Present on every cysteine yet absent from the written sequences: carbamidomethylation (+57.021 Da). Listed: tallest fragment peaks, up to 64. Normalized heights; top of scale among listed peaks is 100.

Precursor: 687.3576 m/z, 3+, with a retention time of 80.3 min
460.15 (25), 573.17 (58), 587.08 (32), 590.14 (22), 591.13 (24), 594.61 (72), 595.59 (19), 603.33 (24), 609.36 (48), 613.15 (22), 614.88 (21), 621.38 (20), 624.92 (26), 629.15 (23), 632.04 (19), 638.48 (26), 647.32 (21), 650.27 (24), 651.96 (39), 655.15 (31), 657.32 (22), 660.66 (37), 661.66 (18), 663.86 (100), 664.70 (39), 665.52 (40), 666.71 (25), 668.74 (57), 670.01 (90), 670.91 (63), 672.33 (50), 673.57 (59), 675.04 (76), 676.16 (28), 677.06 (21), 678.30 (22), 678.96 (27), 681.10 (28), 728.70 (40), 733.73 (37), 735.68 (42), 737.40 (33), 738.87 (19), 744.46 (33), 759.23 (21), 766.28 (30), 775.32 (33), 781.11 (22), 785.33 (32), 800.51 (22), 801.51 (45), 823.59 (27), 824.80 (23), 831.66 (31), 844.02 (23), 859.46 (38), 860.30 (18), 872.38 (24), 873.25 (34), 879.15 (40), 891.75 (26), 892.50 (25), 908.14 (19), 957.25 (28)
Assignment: DDIDQM[Oxidation]PATNASVLISILK
Confidence: 90%
Modified residues: oxidation on M6
Calculated mass: 2059.0507 Da
Share of listed intensity explained: 17%
Backbone bonds with an ion: 6 of 18
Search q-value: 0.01
Observed mass: 2059.051 Da
Ions assigned: 460.15 (y4) | 573.17 (y5) | 785.33 (y7) | 663.86 (y13(2+)) | 737.40 (y14(2+)) | 594.61 (b11(2+)) | 638.48 (b12(2+)) | 744.46 (b14(2+))

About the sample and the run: The protein sample was treated with trypsin for digestion. The peptide ions were fragmented by CID. Fragment tolerance: 0.5 m/z.